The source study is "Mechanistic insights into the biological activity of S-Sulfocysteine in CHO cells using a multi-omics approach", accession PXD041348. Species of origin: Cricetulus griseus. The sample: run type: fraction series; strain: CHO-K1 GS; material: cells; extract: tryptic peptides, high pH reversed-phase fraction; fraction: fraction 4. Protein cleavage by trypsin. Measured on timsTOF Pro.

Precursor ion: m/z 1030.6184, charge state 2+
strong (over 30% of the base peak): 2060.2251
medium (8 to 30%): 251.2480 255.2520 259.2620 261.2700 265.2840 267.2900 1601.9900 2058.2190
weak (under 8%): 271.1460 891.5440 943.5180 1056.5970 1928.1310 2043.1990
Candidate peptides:
- [TMTpro]-TYFNILIK[TMTpro]PETL (probable, 90%)
Modified residues: a TMTpro tag on the N-terminus and a TMTpro tag on K8
Precursor mass error: +0.4 ppm
Explained intensity: 51%
Precursor neutral mass: 2059.222 Da
Peptide ends: one end was not made by the enzyme
Fragment assignments:
prec: 2060.2251
b8: 1601.9900
b5: 943.5180
y5: 891.5440
b6: 1056.5970